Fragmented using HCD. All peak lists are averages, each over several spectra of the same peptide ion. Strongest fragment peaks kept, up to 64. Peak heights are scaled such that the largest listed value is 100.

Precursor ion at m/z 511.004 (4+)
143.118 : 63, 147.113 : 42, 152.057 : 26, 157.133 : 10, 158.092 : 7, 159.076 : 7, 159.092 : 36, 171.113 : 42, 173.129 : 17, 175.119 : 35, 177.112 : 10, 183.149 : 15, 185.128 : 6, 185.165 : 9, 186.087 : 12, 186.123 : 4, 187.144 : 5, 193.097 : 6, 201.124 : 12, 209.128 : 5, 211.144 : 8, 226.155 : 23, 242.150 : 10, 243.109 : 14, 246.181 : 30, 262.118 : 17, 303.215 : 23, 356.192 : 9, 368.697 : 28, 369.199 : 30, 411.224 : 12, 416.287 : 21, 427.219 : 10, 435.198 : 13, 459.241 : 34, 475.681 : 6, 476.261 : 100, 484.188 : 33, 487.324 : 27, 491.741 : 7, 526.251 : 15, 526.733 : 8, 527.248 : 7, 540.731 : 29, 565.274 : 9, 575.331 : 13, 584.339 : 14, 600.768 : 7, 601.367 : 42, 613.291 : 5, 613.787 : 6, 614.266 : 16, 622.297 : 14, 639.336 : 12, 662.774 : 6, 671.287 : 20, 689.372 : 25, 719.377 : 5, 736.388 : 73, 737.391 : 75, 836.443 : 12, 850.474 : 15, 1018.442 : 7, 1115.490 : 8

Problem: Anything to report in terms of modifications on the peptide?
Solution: Yes. Modification entry: phosphorylation on S7.

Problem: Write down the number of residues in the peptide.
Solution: Residue count: 18.

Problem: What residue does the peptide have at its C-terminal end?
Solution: Lysine, i.e. K.

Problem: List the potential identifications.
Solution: KPGMDRS[+79.9663]DLFNVNAGIVK (near certain, 99%)

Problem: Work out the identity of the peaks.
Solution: 147.113 is y1; 209.128 is b2-NH3; 226.155 is b2; 242.150 is internal AGI; 243.109 is internal NAG; 246.181 is y2; 356.192 is internal NAGI; 416.287 is y4; 435.198 is b8-H3PO4++; 484.188 is b8++; 487.324 is y5; 491.741 is b9-H3PO4++; 540.731 is b9++; 565.274 is b10-H3PO4++; 584.339 is y6-NH3; 601.367 is y6; 614.266 is b10++; 622.297 is b11-H3PO4++; 662.774 is b11-NH3++; 671.287 is b11++

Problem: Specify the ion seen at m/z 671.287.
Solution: It is b11++ at m/z 671.287: the first 11 residues (KPGMDRSDLFN), charge 2+.